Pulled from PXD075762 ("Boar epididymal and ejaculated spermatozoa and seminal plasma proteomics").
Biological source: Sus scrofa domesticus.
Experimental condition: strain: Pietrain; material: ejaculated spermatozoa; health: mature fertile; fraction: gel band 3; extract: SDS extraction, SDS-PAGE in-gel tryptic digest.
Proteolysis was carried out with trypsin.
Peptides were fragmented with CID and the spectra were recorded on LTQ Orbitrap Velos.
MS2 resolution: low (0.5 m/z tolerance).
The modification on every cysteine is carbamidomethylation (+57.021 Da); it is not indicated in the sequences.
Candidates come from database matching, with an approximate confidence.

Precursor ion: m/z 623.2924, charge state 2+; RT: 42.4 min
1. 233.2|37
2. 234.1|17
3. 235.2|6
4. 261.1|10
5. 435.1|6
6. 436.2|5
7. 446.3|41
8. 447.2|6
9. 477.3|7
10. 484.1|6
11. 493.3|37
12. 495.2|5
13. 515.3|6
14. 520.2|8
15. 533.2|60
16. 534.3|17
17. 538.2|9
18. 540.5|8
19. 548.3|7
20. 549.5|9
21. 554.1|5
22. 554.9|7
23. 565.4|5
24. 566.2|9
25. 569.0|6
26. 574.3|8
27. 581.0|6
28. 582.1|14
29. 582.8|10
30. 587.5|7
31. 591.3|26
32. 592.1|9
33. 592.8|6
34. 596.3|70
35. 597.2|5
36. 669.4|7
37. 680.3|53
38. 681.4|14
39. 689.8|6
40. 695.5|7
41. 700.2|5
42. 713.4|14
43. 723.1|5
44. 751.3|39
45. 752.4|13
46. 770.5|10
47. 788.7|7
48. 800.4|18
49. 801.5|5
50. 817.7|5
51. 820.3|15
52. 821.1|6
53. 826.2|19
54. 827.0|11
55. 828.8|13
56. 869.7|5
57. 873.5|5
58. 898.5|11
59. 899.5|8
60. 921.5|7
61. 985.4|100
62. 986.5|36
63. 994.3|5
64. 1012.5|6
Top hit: FISM[+15.9949]AFSPDSK
ID confidence: near certain
Competing matches: none
Modified residues: oxidation on M4; Molecular formula: C56H84N12O18S; Error: -3.6 ppm; Cleavages seen: 7 of 10; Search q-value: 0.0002; Observed mass: 1244.570 Da; Order not shown by the fragments: F1-I2, P8-D9, S10-K11
Annotation: {"233.2": "a2", "261.1": "b2", "446.3": "y4", "447.2": "y4 isotope", "477.3": "b4-H2O", "493.3": "y9^2", "495.2": "b4", "515.3": "y5-H2O", "533.2": "y5", "534.3": "y5 isotope", "548.3": "b5-H2O", "566.2": "b5", "680.3": "y6", "681.4": "y6 isotope", "713.4": "b6", "751.3": "y7", "752.4": "y7 isotope", "800.4": "b7", "801.5": "b7 isotope", "898.5": "y8", "899.5": "y8 isotope", "985.4": "y9", "986.5": "y9 isotope", "994.3": "b9-H2O", "1012.5": "b9"}